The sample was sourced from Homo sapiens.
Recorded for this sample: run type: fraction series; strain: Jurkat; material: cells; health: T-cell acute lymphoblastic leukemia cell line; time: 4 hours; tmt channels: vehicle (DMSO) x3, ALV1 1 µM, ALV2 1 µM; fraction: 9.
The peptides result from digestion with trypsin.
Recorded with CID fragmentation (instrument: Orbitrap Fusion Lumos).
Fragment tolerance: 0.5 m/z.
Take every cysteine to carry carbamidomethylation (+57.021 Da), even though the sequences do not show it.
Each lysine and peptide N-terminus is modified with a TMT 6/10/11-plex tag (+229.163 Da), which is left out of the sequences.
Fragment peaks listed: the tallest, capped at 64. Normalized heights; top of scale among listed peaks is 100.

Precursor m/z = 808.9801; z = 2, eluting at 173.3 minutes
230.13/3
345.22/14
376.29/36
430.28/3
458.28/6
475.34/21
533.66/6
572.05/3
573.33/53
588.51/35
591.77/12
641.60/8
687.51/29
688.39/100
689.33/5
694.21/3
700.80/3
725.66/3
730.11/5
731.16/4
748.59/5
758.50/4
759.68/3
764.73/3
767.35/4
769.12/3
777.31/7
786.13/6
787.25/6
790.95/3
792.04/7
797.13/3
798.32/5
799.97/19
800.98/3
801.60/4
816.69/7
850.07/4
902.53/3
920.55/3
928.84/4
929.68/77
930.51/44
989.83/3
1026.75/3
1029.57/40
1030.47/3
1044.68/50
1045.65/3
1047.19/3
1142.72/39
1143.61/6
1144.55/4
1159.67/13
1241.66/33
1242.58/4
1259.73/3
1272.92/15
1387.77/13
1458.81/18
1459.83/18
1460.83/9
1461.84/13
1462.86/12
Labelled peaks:
- b1, 345.22
- y1, 376.29
- a2, 430.28
- b2, 458.28
- y2, 475.34
- b3, 573.33
- y3, 588.51
- y4, 687.51
- b4, 688.39
- b4 M+1, 689.33
- parent-H2O^2, 799.97
- b5, 801.60
- y5, 816.69
- a6, 902.53
- y6, 929.68
- y7-H2O, 1026.75
- b7, 1029.57
- b7 M+1, 1030.47
- y7, 1044.68
- y7 M+1, 1045.65
- b8, 1142.72
- b8 M+1, 1143.61
- y8, 1159.67
- b9, 1241.66
- b9 M+1, 1242.58
- y9, 1272.92
Hits:
* DLDDLEVLVK (99%)
Calculated monoisotopic mass: 1615.9438 Da
Intensity explained: 70%
Cleavages seen: 9 of 9
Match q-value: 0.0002
Protein's organism: Homo sapiens
Residues the ladder does not order: none